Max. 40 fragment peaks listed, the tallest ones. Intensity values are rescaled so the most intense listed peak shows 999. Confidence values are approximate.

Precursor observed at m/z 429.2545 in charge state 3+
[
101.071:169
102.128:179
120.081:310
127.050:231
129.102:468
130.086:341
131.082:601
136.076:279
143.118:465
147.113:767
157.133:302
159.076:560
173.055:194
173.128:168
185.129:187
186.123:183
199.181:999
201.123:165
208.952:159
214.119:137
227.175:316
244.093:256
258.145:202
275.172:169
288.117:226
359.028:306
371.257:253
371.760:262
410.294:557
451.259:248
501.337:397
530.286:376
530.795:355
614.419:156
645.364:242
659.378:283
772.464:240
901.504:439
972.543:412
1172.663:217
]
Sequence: LLSAEIERVQK
Confidence: high
Modifications: none | Organism: Danio rerio
Peak identities: y1 = 147.113, y2 = 275.172, y5 = 659.378, y6 = 772.464, y7 = 901.504, y7^2 = 451.259, y8 = 972.543, y9^2 = 530.286, y10 = 1172.663, b2 = 227.175, y1-H2O = 129.102, y1-NH3 = 130.086, y2-NH3 = 258.145, a2 = 199.181, int SAE = 288.117, imm. Q = 101.071

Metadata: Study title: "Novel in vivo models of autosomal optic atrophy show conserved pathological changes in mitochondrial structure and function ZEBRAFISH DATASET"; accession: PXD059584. The sample was sourced from Danio rerio. The sample: material: larval heads. Protease used: trypsin. Measurements were performed with Q Exactive as the instrument. Where isotope peaks gave a fragment's charge, it was converted to its singly charged m/z.